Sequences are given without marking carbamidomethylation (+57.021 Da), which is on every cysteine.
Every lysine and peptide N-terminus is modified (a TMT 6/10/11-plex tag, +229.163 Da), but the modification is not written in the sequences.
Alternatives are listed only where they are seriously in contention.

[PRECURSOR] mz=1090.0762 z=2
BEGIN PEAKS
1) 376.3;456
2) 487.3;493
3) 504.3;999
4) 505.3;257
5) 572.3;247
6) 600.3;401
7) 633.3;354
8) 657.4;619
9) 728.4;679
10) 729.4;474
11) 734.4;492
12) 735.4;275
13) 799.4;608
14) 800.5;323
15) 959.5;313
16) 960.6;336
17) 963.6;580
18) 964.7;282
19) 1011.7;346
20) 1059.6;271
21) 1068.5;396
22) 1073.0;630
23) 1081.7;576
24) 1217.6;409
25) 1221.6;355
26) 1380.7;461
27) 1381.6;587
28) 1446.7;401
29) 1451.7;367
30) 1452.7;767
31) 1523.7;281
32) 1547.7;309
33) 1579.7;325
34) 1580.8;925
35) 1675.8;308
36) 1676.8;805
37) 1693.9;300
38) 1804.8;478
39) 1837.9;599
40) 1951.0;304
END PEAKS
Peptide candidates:
  LGSLGAACEQTQTEGAK - 99%
Chemical formula: C85[13C]8H157N23[15N]2O32S
Explained intensity: 48%
Protein match: Complement component C8 alpha chain (C8A, P07357)
Protein positions: 521-537
Ion assignments:
y1	376.3
y3	504.3
y4	633.3
y5	734.4
y7	963.6
y10	1380.7
y11	1451.7
y13	1579.7
b3	487.3
b4	600.3
b5	657.4
b6	728.4
b7	799.4
b8	959.5
b14	1675.8
a4	572.3
y3 M+1	505.3
y5 M+1	735.4
b7 M+1	800.5
y7 M+1	964.7

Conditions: The sample was obtained from Homo sapiens. The sample: material: bronchoalveolar lavage fluid supernatant; mixed groups: active TB pretreatment and end of treatment in one TMT set; extract: albumin and IgG depleted, C18 StageTip fractionated peptides; fraction: fraction 4. The protease here was trypsin. The instrument in this experiment was Orbitrap Fusion Lumos; ions were fragmented by CID. MS2 resolution: low (0.5 m/z tolerance).